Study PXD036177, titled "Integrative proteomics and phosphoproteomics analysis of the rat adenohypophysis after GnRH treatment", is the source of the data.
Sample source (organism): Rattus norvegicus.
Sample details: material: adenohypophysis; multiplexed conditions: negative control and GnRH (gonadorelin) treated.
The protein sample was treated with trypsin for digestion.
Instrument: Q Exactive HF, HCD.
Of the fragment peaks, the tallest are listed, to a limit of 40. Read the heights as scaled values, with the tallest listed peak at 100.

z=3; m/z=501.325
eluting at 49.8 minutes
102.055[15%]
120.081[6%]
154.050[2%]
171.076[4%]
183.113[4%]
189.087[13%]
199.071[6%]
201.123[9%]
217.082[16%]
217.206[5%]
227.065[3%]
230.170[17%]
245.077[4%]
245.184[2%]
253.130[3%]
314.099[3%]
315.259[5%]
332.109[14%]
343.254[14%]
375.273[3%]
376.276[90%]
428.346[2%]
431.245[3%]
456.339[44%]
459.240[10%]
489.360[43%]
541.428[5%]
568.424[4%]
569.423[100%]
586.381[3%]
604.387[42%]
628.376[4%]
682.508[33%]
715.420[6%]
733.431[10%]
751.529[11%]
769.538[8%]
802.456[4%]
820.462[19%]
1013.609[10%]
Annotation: 376.276: y1 +K(tmt) | 489.360: y2 +L | 245.184: y2 2+ | 604.387: y3 +D | 733.431: y4 +E | 820.462: y5 +S | 343.254: b1 +(tmt)-I | 456.339: b2 +L | 569.423: b3 +L | 682.508: b4 +I | 769.538: b5 +S | 1013.609: b7 +ED | 586.381: y3-H2O | 715.420: y4-H2O | 802.456: y5-H2O | 751.529: b5-H2O | 315.259: a1 | 428.346: a2 | 541.428: a3 | 183.113: internal IS-H2O | 189.087: internal SE-CO | 199.071: internal SE-H2O | 201.123: internal IS | 217.082: internal SE | 227.065: internal ED-H2O | 245.077: internal ED | 314.099: internal SED-H2O | 332.109: internal SED | 102.055: Imm-E | 230.170: whole tag
Sequences that fit:
  (tmt)-ILLISEDLK(tmt) | 0.99
Modified residues: a TMT 6/10/11-plex tag on the N-terminus and a TMT 6/10/11-plex tag on K9; Formula: C64[13C]8H126N12[15N]2O19; Explained intensity: 93%; Bonds covered: 8 of 8; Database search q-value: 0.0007; Neutral mass: 1500.953 Da; Order not fixed by the main ion series: none